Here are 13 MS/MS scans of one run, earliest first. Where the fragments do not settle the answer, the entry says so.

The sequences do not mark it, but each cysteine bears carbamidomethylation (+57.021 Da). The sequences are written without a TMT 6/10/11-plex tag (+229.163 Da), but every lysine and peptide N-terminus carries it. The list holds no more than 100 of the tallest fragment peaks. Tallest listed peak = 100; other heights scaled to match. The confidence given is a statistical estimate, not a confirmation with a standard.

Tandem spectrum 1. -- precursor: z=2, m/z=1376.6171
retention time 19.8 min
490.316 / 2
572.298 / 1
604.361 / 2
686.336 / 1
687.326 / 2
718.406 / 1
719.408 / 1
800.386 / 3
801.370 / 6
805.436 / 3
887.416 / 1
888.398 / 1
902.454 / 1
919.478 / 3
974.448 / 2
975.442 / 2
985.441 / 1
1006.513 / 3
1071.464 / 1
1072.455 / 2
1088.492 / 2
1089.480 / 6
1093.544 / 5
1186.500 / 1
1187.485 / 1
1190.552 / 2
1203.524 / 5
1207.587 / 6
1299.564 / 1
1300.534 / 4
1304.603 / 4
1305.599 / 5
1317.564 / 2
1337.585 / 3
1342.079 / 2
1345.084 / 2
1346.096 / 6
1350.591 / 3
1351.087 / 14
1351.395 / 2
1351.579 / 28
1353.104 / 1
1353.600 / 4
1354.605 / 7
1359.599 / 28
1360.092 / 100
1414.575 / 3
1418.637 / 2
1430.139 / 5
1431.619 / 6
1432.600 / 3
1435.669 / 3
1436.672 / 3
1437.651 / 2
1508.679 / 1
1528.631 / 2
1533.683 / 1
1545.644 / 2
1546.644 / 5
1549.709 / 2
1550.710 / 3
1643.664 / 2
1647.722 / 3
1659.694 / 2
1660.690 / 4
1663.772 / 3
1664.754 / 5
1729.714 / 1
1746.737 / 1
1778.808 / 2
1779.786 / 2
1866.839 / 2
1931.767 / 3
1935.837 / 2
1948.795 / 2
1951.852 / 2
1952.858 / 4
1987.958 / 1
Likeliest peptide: NNNNNSSN[Deamidated]NNNNNSSNSNNNK, 60%; else NNNNNSSNN[Deamidated]NNNNSSNSNNNK, 20%; else NNNN[Deamidated]NSSNNNNNNSSNSNNNK, 10%; else NNNNN[Deamidated]SSNNNNNNSSNSNNNK, 5%
Protein: HECT-type E3 ubiquitin transferase (PF3D7_0826100, Q8IB94); Species: Plasmodium falciparum
Matched peaks (best match): y9 at 1207.587 | b8 at 1089.480 | b11 at 1431.619 | y8 at 1093.544 | b9 at 1203.524 | y10-NH3 isotope at 1305.599 | y16 at 1952.858 | b13 isotope at 1660.690 | y10-NH3 at 1304.603 | b10-NH3 at 1300.534 | y5 at 805.436 | b5 at 800.386 | y11 isotope at 1436.672 | y12 isotope at 1550.710 | y6 at 919.478 | y7 at 1006.513 | b11-NH3 at 1414.575 | y11 at 1435.669 | y13 at 1663.772 | b12 at 1545.644 | b13 at 1659.694 | y3 at 604.361 | y14 at 1778.808 | y9-NH3 at 1190.552 | b10 at 1317.564 | y12 at 1549.709 | b12-NH3 at 1528.631 | b8-NH3 at 1072.455 | y16-NH3 at 1935.837 | b7 isotope at 975.442 | b7 at 974.448 | y11-NH3 at 1418.637 | y2 at 490.316 | b4 at 686.336 | b8-H2O at 1071.464 | b14 at 1746.737 | y6-NH3 at 902.454 | b3 at 572.298 | b9-NH3 at 1186.500 | b14-NH3 at 1729.714 | b6 at 887.416 | b10-H2O at 1299.564 | y4 at 718.406

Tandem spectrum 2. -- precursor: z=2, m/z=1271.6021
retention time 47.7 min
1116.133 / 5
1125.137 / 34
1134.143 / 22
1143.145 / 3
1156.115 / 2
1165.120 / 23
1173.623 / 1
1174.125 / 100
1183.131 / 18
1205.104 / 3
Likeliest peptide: none found

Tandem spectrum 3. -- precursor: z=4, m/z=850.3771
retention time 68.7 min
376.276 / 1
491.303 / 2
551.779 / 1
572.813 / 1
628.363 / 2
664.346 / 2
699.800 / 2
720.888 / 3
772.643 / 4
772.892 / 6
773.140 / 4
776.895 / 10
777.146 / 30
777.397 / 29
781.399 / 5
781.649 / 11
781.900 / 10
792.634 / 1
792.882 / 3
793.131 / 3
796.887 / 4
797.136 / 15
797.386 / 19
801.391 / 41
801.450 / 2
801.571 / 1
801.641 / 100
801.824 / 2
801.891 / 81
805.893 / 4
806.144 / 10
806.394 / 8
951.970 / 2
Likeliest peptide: DISLSRNENS[Phospho]IHNIS[Phospho]ENS[Phospho]YQHDK, 55%; else DIS[Phospho]LSRNENSIHNIS[Phospho]ENS[Phospho]YQHDK, 15%; else DISLS[Phospho]RNENSIHNIS[Phospho]ENS[Phospho]YQHDK, 10%
Matched peaks (best match): b11-H3PO4^2+ at 720.888 | b10-H3PO4^2+ at 664.346 | y3 at 628.363 | b14^2+ at 951.970 | y9-H3PO4^2+ at 699.800 | y2 at 491.303 | y1 at 376.276 | y7-H3PO4^2+ at 551.779 | b8^2+ at 572.813

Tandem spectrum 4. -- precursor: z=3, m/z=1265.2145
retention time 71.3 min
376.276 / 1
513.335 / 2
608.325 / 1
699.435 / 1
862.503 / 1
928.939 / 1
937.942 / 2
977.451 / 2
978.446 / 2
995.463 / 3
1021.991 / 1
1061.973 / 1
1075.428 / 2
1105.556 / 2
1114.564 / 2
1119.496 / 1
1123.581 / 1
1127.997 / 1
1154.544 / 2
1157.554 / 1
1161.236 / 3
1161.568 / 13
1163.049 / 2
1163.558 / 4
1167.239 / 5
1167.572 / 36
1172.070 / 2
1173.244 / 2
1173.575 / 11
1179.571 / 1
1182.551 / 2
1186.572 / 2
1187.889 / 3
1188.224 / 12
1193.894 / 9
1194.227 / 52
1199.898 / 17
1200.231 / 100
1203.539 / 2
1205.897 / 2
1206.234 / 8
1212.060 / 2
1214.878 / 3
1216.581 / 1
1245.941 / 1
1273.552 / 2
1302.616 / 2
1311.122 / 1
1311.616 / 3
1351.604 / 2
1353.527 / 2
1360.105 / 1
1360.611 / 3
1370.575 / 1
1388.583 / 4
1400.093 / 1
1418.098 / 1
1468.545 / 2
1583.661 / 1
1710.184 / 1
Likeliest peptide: SYQGS[Phospho]QDYDDKESVNSS[Phospho]S[Phospho]QQYSVHK, 20%; else SYQGS[Phospho]QDYDDKESVNS[Phospho]SS[Phospho]QQYSVHK, 15%; else SYQGS[Phospho]QDYDDKESVNS[Phospho]S[Phospho]SQQYSVHK, 10%; else SYQGSQDYDDKES[Phospho]VNSS[Phospho]S[Phospho]QQYSVHK, 10%
Matched peaks (best match): y15^2+ at 1163.558 | y18^2+ isotope at 1360.611 | y18-H3PO4^2+ isotope at 1311.616 | b9 at 1353.527 | b7 at 1075.428 | y15-H3PO4^2+ at 1114.564 | y16-H2O^2+ at 1212.060 | b10 at 1468.545 | y16-H3PO4^2+ at 1172.070 | y18-NH3^2+ at 1351.604 | b7-H3PO4 isotope at 978.446 | y15-H2O^2+ at 1154.544 | b7-H3PO4 at 977.451 | y2 at 513.335 | y1 at 376.276 | b14-H3PO4^2+ at 1021.991 | b14-H2O^2+ at 1061.973 | y4 at 699.435 | b10-H3PO4 at 1370.575 | y18-H3PO4^2+ at 1311.122 | y18^2+ at 1360.105 | b12-H3PO4^2+ at 928.939 | b15^2+ at 1127.997 | y5 at 862.503 | b3 at 608.325 | b15-NH3^2+ at 1119.496

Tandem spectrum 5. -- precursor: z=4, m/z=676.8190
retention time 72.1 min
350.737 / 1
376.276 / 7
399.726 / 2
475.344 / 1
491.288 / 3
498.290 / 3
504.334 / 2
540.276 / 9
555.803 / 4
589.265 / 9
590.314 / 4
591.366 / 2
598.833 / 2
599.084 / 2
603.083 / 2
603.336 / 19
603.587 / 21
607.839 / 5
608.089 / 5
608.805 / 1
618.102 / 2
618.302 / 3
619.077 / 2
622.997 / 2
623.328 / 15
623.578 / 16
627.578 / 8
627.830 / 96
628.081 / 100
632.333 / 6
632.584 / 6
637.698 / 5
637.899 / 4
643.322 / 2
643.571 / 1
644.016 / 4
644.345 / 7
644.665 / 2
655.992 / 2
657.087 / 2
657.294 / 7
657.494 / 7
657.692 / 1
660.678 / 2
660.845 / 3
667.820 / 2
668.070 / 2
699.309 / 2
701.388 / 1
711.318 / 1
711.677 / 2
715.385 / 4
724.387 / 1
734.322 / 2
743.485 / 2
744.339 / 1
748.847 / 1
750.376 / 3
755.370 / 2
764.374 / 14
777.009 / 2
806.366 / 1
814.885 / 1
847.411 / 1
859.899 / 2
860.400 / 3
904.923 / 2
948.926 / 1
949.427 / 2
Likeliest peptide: IVLTSHDDS[Phospho]LHPS[Phospho]DRS[Phospho]VK, 98%
Modifications: phosphorylation on S9, phosphorylation on S13 and phosphorylation on S16; Matched intensity: 15%; Protein: Potassium channel K1 (K1, Q8I5E6); Species: Plasmodium falciparum; Residues whose order the peaks leave open: I1-S5, H6-D7, S9-H11, P12-D14, R15-S16
Matched peaks: b11^2+ at 764.374 | y7-H3PO4^2+ at 540.276 | y7^2+ at 589.265 | y1 at 376.276 | b8^2+ at 555.803 | b11-H3PO4^2+ at 715.385 | b9-H3PO4^2+ at 590.314 | b7^2+ at 498.290 | b5 at 743.485 | b11-H2O^2+ at 755.370 | y4^2+ at 399.726 | b14-H3PO4^2+ at 904.923 | y2 at 475.344 | y10-H3PO4^2+ at 748.847 | b13-H3PO4^2+ at 847.411 | y4-H3PO4^2+ at 350.737 | y8-H3PO4^2+ at 608.805 | y11-H3PO4^2+ at 806.366

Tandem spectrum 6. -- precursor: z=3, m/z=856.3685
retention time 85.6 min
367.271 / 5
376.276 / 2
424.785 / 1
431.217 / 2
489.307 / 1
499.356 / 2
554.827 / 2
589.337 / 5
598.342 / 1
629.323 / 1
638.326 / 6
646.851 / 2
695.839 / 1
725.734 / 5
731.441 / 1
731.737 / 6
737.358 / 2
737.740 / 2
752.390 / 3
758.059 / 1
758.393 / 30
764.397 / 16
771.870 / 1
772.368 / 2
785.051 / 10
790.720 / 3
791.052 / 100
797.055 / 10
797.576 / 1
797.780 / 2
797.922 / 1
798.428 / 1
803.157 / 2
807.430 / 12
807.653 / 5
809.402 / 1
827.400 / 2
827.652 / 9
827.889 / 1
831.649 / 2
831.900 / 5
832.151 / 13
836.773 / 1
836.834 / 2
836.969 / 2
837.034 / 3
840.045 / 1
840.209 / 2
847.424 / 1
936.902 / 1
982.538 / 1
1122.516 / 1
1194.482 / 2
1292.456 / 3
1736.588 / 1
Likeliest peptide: LRS[Phospho]YS[Phospho]T[Phospho]DS[Phospho]MEDKK, 85%
Modifications: phosphorylation on S3, phosphorylation on S5, phosphorylation on T6 and phosphorylation on S8; Matched intensity: 13%; Protein: U4/U6.U5 small nuclear ribonucleoprotein, putative (PF3D7_0818000, C0H4V5); Species: Plasmodium falciparum; Residues whose order the peaks leave open: L1-R2, S3-T6
Matched peaks: y6^2+ at 638.326 | y2^2+ at 367.271 | y6-H3PO4^2+ at 589.337 | b7 at 1292.456 | y1 at 376.276 | b2 at 499.356 | b7-H3PO4 at 1194.482 | y7-H3PO4^2+ at 646.851 | y8-H3PO4^2+ at 737.358 | y5^2+ at 554.827 | b4-H3PO4 at 731.441 | y7^2+ at 695.839 | y3^2+ at 424.785 | y4^2+ at 489.307 | y6-H2O^2+ at 629.323 | b11-H3PO4 at 1736.588

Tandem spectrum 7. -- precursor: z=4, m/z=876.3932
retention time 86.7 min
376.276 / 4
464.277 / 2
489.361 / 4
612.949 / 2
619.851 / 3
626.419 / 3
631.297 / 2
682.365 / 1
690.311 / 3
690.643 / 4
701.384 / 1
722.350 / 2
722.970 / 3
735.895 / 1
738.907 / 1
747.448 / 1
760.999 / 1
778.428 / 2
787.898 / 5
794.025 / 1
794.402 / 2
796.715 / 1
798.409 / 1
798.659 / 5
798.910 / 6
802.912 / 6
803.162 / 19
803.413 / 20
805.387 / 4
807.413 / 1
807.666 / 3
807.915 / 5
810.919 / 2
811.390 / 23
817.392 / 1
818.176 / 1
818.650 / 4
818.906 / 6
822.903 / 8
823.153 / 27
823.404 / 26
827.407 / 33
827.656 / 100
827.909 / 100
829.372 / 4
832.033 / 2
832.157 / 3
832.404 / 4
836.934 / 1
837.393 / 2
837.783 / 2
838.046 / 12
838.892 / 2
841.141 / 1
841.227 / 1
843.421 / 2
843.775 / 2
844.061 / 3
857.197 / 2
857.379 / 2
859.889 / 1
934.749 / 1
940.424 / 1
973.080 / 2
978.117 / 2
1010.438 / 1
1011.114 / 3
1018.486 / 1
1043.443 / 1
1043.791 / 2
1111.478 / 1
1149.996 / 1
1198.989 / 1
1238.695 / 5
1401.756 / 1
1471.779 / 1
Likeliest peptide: ILHTTVQTDYS[Phospho]S[Phospho]NRS[Phospho]NCETEAHLK, 50%; else ILHTTVQTDYS[Phospho]SNRS[Phospho]NCET[Phospho]EAHLK, 10%; else ILHTTVQTDYS[Phospho]S[Phospho]NRSNCET[Phospho]EAHLK, 5%
Matched peaks (best match): y17^3+ at 827.656 | b9 at 1238.695 | y1 at 376.276 | y2 at 489.361 | b9^2+ at 619.851 | y3 at 626.419 | y6^2+ at 464.277 | b11-H3PO4^2+ at 735.895 | b10^2+ at 701.384 | b10 at 1401.756

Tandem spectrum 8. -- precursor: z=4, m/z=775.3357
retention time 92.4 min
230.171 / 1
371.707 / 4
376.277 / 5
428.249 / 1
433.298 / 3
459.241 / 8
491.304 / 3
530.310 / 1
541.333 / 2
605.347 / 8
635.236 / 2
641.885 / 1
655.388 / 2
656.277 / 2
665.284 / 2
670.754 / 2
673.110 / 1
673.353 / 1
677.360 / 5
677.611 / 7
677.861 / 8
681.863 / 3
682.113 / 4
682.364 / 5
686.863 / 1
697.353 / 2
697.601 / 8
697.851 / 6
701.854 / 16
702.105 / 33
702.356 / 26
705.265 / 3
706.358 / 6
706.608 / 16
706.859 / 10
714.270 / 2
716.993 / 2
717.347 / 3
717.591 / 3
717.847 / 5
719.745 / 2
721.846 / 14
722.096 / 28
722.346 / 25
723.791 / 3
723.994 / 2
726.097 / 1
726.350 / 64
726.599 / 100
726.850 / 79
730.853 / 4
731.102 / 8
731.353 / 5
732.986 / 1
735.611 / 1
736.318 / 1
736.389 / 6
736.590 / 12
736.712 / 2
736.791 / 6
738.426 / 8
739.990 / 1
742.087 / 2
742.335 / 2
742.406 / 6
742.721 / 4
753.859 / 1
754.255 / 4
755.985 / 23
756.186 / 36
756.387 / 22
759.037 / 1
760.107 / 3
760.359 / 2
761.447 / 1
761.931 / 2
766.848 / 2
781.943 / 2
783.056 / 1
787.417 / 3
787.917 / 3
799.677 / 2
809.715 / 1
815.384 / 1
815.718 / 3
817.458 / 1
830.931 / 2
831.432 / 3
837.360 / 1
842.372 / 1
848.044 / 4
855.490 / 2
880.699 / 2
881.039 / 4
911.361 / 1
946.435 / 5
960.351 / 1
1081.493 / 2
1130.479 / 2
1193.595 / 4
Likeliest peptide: NDS[Phospho]RNS[Phospho]S[Phospho]HASPS[Phospho]VELLLHNDK, 70%; else NDS[Phospho]RNS[Phospho]S[Phospho]HAS[Phospho]PSVELLLHNDK, 15%
Protein: Inner membrane complex protein 1e, putative (PF3D7_0304100, O97229); Species: Plasmodium falciparum
Matched peaks (best match): y3 at 605.347 | b2 at 459.241 | y11-H3PO4^2+ at 738.426 | y4 at 742.406 | y1 at 376.277 | b10-H2O^2+ at 754.255 | y4^2+ at 371.707 | y19^3+ isotope at 881.039 | y11^2+ isotope at 787.917 | y11^2+ at 787.417 | y2 at 491.304 | y12^2+ isotope at 831.432 | y12-H3PO4^2+ at 781.943 | y7^2+ at 541.333 | y12^2+ at 830.931 | y9^2+ at 655.388 | b9^2+ at 719.745 | b9-H3PO4^2+ at 670.754 | y5 at 855.490 | b10-H3PO4^2+ at 714.270 | b8-H3PO4^2+ at 635.236 | y19^3+ at 880.699 | cleaved tag at 230.171 | y5^2+ at 428.249 | b14-H3PO4^2+ at 960.351 | y13-H3PO4^2+ at 817.458

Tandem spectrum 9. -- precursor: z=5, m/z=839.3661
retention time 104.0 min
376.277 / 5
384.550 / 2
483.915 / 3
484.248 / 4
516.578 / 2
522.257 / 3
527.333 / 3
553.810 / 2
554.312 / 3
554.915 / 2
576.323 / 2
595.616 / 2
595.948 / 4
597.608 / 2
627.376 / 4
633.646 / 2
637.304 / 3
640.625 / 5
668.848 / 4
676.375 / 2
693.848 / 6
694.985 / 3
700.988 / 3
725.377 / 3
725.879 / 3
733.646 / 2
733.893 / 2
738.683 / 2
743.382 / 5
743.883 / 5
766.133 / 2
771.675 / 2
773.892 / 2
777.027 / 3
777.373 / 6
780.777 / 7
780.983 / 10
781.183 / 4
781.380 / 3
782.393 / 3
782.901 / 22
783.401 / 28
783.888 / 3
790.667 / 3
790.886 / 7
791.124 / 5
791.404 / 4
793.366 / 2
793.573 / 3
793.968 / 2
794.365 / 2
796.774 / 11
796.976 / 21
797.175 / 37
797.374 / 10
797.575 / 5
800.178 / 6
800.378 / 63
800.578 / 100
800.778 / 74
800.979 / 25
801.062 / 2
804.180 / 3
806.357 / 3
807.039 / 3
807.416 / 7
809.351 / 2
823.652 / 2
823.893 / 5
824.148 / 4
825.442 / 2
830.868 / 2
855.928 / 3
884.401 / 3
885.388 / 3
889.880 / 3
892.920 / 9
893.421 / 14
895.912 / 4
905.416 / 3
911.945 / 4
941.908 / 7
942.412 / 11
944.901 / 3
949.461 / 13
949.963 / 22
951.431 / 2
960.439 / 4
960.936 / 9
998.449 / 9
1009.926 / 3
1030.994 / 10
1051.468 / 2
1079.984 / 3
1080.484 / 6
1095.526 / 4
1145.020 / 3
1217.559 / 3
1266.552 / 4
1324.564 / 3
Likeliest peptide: YHERAEEEIVS[Phospho]DDLYQEDDNS[Phospho]DHS[Phospho]NKK, 85%
Modifications: phosphorylation on S11, phosphorylation on S21 and phosphorylation on S24; Matched intensity: 19%; Protein: Ubiquitin carboxyl-terminal hydrolase 1, putative (PF3D7_0104300, Q8I296); Species: Plasmodium falciparum; Residues whose order the peaks leave open: Y1-E8, S11-D12, Q16-D18, N20-D22, H23-K26
Matched peaks: b14-H3PO4^2+ isotope at 949.963 | b13-H3PO4^2+ isotope at 893.421 | b14-H3PO4^2+ at 949.461 | b13^2+ isotope at 942.412 | b15-H3PO4^2+ at 1030.994 | b13-H3PO4^2+ at 892.920 | b14^2+ at 998.449 | b13^2+ at 941.908 | b9^2+ at 693.848 | b15^2+ isotope at 1080.484 | y1 at 376.277 | b10^2+ isotope at 743.883 | b10^2+ at 743.382 | b15^2+ at 1079.984 | b8^2+ at 637.304 | y11-H2O^2+ at 944.901 | y5-H3PO4^2+ at 527.333 | b12^2+ at 884.401 | y9^3+ at 554.915 | y8^3+ at 516.578 | y5^2+ at 576.323 | y15^3+ at 809.351 | y5^3+ at 384.550

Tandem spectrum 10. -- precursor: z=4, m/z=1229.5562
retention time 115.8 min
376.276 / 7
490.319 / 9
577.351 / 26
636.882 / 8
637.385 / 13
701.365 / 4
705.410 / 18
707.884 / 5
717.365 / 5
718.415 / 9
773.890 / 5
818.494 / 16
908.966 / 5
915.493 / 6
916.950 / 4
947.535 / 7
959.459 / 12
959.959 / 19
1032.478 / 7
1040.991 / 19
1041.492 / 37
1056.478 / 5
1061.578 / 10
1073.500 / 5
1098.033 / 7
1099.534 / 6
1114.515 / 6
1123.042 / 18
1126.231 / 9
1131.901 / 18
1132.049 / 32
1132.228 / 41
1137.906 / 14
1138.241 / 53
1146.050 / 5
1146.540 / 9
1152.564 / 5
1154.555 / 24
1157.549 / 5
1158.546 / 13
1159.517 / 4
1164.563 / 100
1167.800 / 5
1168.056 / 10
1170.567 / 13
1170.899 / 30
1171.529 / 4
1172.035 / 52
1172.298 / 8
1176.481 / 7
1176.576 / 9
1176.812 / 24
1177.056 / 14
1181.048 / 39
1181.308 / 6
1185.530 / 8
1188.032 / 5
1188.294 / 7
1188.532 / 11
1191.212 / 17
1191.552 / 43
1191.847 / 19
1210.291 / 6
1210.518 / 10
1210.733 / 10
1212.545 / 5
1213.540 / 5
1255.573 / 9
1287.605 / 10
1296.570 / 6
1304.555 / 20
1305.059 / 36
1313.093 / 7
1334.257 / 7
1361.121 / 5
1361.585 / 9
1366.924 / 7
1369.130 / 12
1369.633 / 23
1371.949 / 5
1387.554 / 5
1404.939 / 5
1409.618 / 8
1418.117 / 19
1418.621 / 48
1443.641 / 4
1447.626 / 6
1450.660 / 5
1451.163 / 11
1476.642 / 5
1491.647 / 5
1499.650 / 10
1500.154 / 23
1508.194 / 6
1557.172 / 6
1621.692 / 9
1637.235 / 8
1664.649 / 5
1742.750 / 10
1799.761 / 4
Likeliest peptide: LNEDTLKYSNDS[Phospho]T[Phospho]QS[Phospho]NVNIYNEQNNQENELQSNK, 25%; else LNEDTLKYS[Phospho]NDST[Phospho]QS[Phospho]NVNIYNEQNNQENELQSNK, 25%; else LNEDTLKYS[Phospho]NDS[Phospho]TQS[Phospho]NVNIYNEQNNQENELQSNK, 25%; else LNEDTLKYS[Phospho]NDS[Phospho]T[Phospho]QSNVNIYNEQNNQENELQSNK, 10%
Protein: DNA-binding chaperone, putative (PF3D7_1216900, Q8I5N9); Species: Plasmodium falciparum
Matched peaks (best match): b19^2+ isotope at 1418.621 | y15^2+ isotope at 1041.492 | b17^2+ isotope at 1305.059 | y3 at 577.351 | y17^2+ at 1154.555 | b20^2+ isotope at 1500.154 | b19-H3PO4^2+ isotope at 1369.633 | b17^2+ at 1304.555 | y15^2+ at 1040.991 | b19^2+ at 1418.117 | b12^2+ at 959.959 | y4 at 705.410 | y5 at 818.494 | b19-H3PO4^2+ at 1369.130 | y14^2+ at 959.459 | b20-H3PO4^2+ isotope at 1451.163 | y7 at 1061.578 | b20^2+ at 1499.650 | b8^2+ at 718.415 | b18^2+ at 1361.585 | y2 at 490.319 | b17-H3PO4^2+ at 1255.573 | b7^2+ at 636.882 | b19-NH3^2+ at 1409.618 | y15-NH3^2+ at 1032.478 | y6 at 947.535 | y1 at 376.276 | b6 at 915.493 | y17-NH3^2+ at 1146.050 | y11^2+ at 773.890 | b20-H3PO4^2+ at 1450.660 | b4 at 701.365

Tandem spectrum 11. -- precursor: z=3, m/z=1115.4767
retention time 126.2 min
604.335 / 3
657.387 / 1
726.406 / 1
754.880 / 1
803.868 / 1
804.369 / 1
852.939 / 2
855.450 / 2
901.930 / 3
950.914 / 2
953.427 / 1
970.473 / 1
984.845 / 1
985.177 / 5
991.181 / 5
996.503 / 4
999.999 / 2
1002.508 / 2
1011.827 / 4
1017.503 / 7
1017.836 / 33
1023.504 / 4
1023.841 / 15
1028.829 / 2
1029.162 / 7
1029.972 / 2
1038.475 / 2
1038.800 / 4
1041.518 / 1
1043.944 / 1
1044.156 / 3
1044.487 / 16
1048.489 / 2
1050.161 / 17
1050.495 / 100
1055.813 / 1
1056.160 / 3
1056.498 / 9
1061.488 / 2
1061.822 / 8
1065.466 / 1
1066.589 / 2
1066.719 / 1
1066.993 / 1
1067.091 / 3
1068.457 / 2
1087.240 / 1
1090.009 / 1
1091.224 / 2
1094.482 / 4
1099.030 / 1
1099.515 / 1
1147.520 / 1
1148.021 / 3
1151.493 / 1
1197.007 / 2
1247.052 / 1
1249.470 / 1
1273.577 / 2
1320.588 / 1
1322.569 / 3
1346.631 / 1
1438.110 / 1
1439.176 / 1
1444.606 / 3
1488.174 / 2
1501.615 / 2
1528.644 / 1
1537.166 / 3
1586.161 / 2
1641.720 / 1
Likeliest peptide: M[Oxidation]NIPNFES[Phospho]ADT[Phospho]LKT[Phospho]DES[Phospho]FHVVR, 50%
Matched peaks: b3 at 604.335 | b15-H3PO4^2+ isotope at 1148.021 | b10 at 1444.606 | y12-H3PO4^2+ at 901.930 | b13^2+ at 1048.489 | y7-H3PO4 at 855.450 | y12^2+ at 950.914 | y8 at 1068.457 | b15-H3PO4^2+ at 1147.520 | y7 at 953.427 | y9 at 1249.470 | b10-H3PO4 at 1346.631 | y10^2+ isotope at 804.369 | y6-H3PO4 at 726.406 | y10-H3PO4^2+ at 754.880 | y5 at 657.387 | b14-H3PO4^2+ at 1090.009 | y14^2+ at 1043.944 | y10^2+ at 803.868 | y9-H3PO4 at 1151.493 | y8-H3PO4 at 970.473

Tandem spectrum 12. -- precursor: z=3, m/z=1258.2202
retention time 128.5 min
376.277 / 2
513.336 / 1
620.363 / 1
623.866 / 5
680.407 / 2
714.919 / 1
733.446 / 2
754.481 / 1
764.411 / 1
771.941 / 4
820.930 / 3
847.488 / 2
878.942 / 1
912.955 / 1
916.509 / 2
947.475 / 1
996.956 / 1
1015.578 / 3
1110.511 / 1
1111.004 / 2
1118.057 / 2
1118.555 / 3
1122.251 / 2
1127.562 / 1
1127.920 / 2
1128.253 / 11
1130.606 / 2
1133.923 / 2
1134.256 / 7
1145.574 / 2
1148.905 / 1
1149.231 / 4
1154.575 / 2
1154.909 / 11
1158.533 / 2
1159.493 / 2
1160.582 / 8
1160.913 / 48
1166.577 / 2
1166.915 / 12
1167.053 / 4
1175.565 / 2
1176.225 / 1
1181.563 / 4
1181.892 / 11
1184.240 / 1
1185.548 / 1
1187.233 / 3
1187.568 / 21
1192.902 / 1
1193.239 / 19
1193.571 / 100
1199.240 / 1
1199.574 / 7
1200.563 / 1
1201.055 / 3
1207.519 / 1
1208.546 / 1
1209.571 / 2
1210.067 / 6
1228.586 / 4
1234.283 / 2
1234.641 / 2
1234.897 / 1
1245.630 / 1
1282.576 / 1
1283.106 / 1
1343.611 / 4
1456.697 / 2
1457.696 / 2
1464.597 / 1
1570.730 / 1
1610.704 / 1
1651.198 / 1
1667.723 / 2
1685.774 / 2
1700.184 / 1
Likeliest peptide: INYINS[Phospho]VDDINNS[Phospho]S[Phospho]NNS[Phospho]INIQHIQHK, 90%
Modifications: phosphorylation on S6, phosphorylation on S13, phosphorylation on S14 and phosphorylation on S17; Matched intensity: 12%; Protein: Major facilitator superfamily-related transporter, putative (PF3D7_0312500, O77343); Species: Plasmodium falciparum; Residues whose order the peaks leave open: I1-Y3, S6-D8, N12-N15, N16-S17, N19-H22, I23-Q24
Matched peaks: y8^2+ at 623.866 | b8 at 1228.586 | b9 at 1343.611 | y11-H3PO4^2+ at 771.941 | y11^2+ at 820.930 | b7-H3PO4 at 1015.578 | b10 isotope at 1457.696 | b5 at 847.488 | b8-H3PO4 at 1130.606 | y1 at 376.277 | y9^2+ at 680.407 | b10 at 1456.697 | b6-H3PO4 at 916.509 | b4 at 733.446 | y2 at 513.336 | b9-H3PO4 at 1245.630 | y4 at 754.481 | b11 at 1570.730 | y10-H3PO4^2+ at 714.919 | b3 at 620.363

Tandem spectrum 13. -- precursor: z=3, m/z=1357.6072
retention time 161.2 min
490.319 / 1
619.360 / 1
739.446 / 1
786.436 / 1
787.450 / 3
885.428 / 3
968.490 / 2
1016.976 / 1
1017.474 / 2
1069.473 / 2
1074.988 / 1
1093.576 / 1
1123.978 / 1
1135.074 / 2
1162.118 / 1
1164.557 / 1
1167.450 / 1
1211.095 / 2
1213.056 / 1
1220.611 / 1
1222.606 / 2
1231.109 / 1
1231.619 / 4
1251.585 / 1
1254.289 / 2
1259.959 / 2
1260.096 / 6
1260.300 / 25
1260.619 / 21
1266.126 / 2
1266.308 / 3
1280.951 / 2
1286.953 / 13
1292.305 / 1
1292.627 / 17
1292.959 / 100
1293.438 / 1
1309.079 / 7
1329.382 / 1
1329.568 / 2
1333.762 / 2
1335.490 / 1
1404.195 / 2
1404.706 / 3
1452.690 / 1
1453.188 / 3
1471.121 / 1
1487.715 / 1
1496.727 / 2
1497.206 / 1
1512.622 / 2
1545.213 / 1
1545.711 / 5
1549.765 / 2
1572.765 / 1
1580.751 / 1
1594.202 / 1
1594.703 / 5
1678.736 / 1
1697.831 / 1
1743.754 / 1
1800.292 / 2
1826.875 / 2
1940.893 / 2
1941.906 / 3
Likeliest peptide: SEYILEEENNVFEDYKS[Phospho]YIS[Phospho]DS[Phospho]VENK, 80%; else SEYILEEENNVFEDYKSY[Phospho]IS[Phospho]DS[Phospho]VENK, 10%
Protein: Btz domain-containing protein (PF3D7_1415400, Q8ILU2); Species: Plasmodium falciparum
Matched peaks (best match): b16^2+ isotope at 1231.619 | b19^2+ isotope at 1453.188 | y5-H3PO4 at 787.450 | b14 isotope at 1941.906 | y5 at 885.428 | b8 at 1222.606 | y12-H3PO4^2+ isotope at 1017.474 | y7-H3PO4 at 1069.473 | b14 at 1940.893 | b11 at 1549.765 | y10-H3PO4 at 1512.622 | b16^2+ at 1231.109 | y7 at 1167.450 | y12-H3PO4^2+ at 1016.976 | y2 at 490.319 | b7 at 1093.576 | y3 at 619.360 | b19^2+ at 1452.690

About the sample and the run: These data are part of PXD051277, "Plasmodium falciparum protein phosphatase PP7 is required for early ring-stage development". In terms of species, the sample is from Plasmodium falciparum 3D7. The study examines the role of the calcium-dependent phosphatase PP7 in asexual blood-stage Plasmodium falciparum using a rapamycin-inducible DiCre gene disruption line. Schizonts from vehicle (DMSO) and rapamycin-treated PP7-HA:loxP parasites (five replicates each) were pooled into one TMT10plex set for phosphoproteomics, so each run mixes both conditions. Recorded for this sample: strain: 3D7 DiCre PP7-HA:loxP; material: schizonts (saponin-lysed parasite pellet); medium: RPMI 1640 with Albumax II in human erythrocytes; extract: SMOAC phosphopeptide enrichment, basic reversed-phase fractionation; tmt channels: vehicle (DMSO) vs rapamycin-induced PP7 disruption, 5 each; fraction: fraction 4. The protein sample was treated with trypsin for digestion. The instrument in this experiment was Orbitrap Eclipse; ions were fragmented by CID.